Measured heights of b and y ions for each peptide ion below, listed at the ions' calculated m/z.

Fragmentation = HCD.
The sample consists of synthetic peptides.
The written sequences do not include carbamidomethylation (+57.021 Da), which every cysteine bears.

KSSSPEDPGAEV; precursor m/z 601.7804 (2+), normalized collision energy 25
118.086 : 150 y1, 247.129 : 240 y2, 303.166 : 20 b3, 318.166 : 30 y3,
375.187 : 10 y4, 390.198 : 190 b4, 414.690 : 20 b8++, 443.201 : 110 b9++,
472.240 : 410 y5, 478.720 : 320 b10++, 543.241 : 700 b11++, 587.267 : 50 y6,
616.294 : 100 b6, 731.321 : 690 b7, 813.362 : 130 y8, 828.373 : 30 b8,
885.395 : 310 b9, 900.395 : 10 y9, 956.432 : 1000 b10, 1085.475 : 390 b11

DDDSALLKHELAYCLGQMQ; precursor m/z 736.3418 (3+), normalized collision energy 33
147.076 : 1000 y1, 231.061 : 90 b2, 278.117 : 320 y2, 346.088 : 90 b3,
433.120 : 50 b4, 504.157 : 90 b5, 562.765 : 30 b10++, 617.241 : 80 b6,
619.307 : 50 b11++, 654.825 : 40 b12++, 730.325 : 40 b7, 816.372 : 110 b14++,
872.914 : 20 b15++, 901.425 : 30 b16++, 1124.522 : 30 b10, 1237.606 : 20 b11,
1308.643 : 30 b12

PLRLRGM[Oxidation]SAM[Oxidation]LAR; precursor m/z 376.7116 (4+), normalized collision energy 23
175.119 : 160 y1, 180.124 : 40 y3++, 246.156 : 680 y2, 253.641 : 120 y4++,
280.834 : 120 b7+++, 309.845 : 520 b8+++, 333.524 : 400 b9+++, 359.240 : 1000 y3,
382.535 : 160 b10+++, 420.747 : 40 b7++, 464.263 : 640 b8++, 469.595 : 120 y12+++,
499.782 : 920 b9++, 506.276 : 360 y4, 573.300 : 240 b10++

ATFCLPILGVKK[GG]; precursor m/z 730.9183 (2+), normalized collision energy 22
173.092 : 20 b2, 261.156 : 60 y1, 389.251 : 150 y2, 434.784 : 10 y7++,
480.191 : 100 b4, 488.319 : 20 y3, 545.341 : 190 y4, 571.342 : 50 y9++,
593.275 : 240 b5, 644.876 : 260 y10++, 658.425 : 130 y5, 695.400 : 30 y11++,
771.509 : 20 y6, 803.412 : 60 b7, 868.561 : 1000 y7, 916.496 : 100 b8,
973.518 : 20 b9, 981.646 : 140 y8, 1072.586 : 80 b10, 1141.676 : 80 y9,
1200.681 : 20 b11, 1288.745 : 20 y10

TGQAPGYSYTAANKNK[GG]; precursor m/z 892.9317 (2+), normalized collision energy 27
159.076 : 40 b2, 261.156 : 50 y1, 287.135 : 510 b3, 358.172 : 400 b4,
455.225 : 20 b5, 503.294 : 50 y3, 617.337 : 100 y4, 637.312 : 30 y10++,
675.310 : 110 b7, 688.374 : 110 y5, 705.836 : 60 b14++, 714.349 : 1000 y12++,
749.868 : 310 y13++, 759.411 : 130 y6, 762.342 : 30 b8, 842.408 : 30 y15++,
860.458 : 130 y7, 1023.522 : 190 y8, 1110.554 : 330 y9, 1273.617 : 50 y10,
1410.665 : 70 b14, 1427.691 : 1000 y12, 1498.729 : 100 y13

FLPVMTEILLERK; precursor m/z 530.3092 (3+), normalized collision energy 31
147.113 : 40 y1, 261.160 : 140 b2, 273.174 : 20 y4++, 303.214 : 50 y2,
329.716 : 30 y5++, 386.258 : 20 y6++, 432.257 : 70 y3, 501.303 : 50 y8++,
545.341 : 180 y4, 566.823 : 300 y9++, 616.358 : 150 y10++, 658.425 : 150 y5,
664.884 : 1000 y11++, 721.426 : 10 y12++, 771.509 : 90 y6, 900.551 : 80 y7,
1001.599 : 130 y8, 1132.639 : 230 y9, 1231.708 : 30 y10

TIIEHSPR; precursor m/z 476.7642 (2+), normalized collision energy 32
175.119 : 30 y1, 215.139 : 490 b2, 248.635 : 160 y4++, 272.172 : 80 y2,
313.156 : 70 y5++, 328.223 : 50 b3, 359.204 : 170 y3, 369.698 : 390 y6++,
426.240 : 70 y7++, 457.266 : 20 b4, 496.263 : 440 y4, 594.325 : 10 b5,
625.305 : 530 y5, 738.389 : 1000 y6, 851.473 : 20 y7

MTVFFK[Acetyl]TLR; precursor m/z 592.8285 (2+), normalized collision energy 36
175.119 : 130 y1, 233.095 : 210 b2, 288.203 : 50 y2, 332.164 : 40 b3,
353.716 : 40 y5++, 389.251 : 110 y3, 427.250 : 40 y6++, 559.356 : 260 y4,
706.425 : 580 y5, 853.493 : 1000 y6, 952.561 : 500 y7, 1053.609 : 220 y8

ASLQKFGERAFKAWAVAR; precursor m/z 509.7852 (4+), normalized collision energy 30
159.076 : 60 b2, 175.119 : 20 y1, 246.156 : 40 y2, 301.674 : 30 y5++,
337.193 : 10 y6++, 345.224 : 110 y3, 392.565 : 10 y10+++, 400.219 : 10 b4,
416.262 : 240 y4, 454.586 : 40 y12+++, 455.254 : 20 b12+++, 478.933 : 30 b13+++,
503.609 : 110 y13+++, 510.293 : 1000 y9++, 540.960 : 80 b14+++, 546.307 : 190 y14+++,
564.639 : 20 b15+++, 588.343 : 20 y10++, 588.993 : 120 y15+++, 602.341 : 100 y5,
618.330 : 20 b11++, 621.341 : 20 b17+++, 626.688 : 190 y16+++, 655.699 : 100 y17+++,
673.378 : 60 y6, 681.375 : 40 y12++, 682.378 : 90 b12++, 717.896 : 50 b13++,
754.910 : 90 y13++, 818.957 : 40 y14++, 882.986 : 10 y15++

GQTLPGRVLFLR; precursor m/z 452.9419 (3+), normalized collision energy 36
175.119 : 260 y1, 186.087 : 180 b2, 287.135 : 50 b3, 288.203 : 30 y2,
402.266 : 20 y6++, 430.777 : 60 y7++, 435.271 : 70 y3, 479.303 : 1000 y8++,
535.845 : 210 y9++, 548.355 : 70 y4, 586.369 : 460 y10++, 591.853 : 10 b11++,
647.424 : 100 y5, 957.599 : 20 y8

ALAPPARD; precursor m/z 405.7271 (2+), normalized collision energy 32
185.128 : 600 b2, 229.622 : 70 y4++, 256.166 : 50 b3, 278.148 : 650 y5++,
290.146 : 10 y2, 361.183 : 40 y3, 458.236 : 1000 y4, 555.289 : 840 y5,
626.326 : 620 y6, 739.410 : 10 y7

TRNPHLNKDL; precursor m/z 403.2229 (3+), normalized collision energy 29
132.102 : 519 y1, 247.129 : 259 y2, 258.156 : 185 b2, 303.659 : 963 b5++,
360.201 : 556 b6++, 370.208 : 111 y6++, 372.199 : 1000 b3, 375.224 : 296 y3,
417.222 : 963 b7++, 418.735 : 111 y7++, 469.252 : 482 b4, 481.270 : 889 b8++,
489.267 : 444 y4, 538.783 : 1000 b9++, 602.351 : 408 y5, 606.311 : 852 b5,
719.395 : 444 b6, 739.410 : 111 y6, 833.438 : 259 b7

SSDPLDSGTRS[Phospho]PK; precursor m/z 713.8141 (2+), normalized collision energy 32
147.113 : 30 y1, 175.071 : 40 b2, 244.166 : 250 y2, 290.098 : 100 b3,
387.151 : 90 b4, 406.687 : 30 y7++, 411.164 : 20 y3, 464.200 : 40 y8++,
500.235 : 40 b5, 567.265 : 10 y4, 569.269 : 1000 y10++, 626.782 : 120 y11++,
668.313 : 20 y5, 670.298 : 20 y12++, 702.294 : 30 b7, 725.334 : 60 y6,
812.366 : 230 y7, 927.393 : 190 y8, 1016.464 : 30 b10, 1137.530 : 100 y10,
1183.463 : 20 b11, 1252.557 : 10 y11

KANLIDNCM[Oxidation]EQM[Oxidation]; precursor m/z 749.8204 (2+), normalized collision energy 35
166.053 : 1000 y1, 200.139 : 160 b2, 294.112 : 300 y2, 314.182 : 150 b3,
385.214 : 40 b7++, 423.154 : 30 y3, 427.266 : 290 b4, 465.229 : 50 b8++,
538.747 : 10 b9++, 540.350 : 440 b5, 570.190 : 50 y4, 603.268 : 10 b10++,
655.377 : 210 b6, 730.220 : 40 y5, 769.420 : 100 b7, 844.263 : 20 y6,
929.451 : 80 b8, 1076.486 : 40 b9, 1205.529 : 40 b10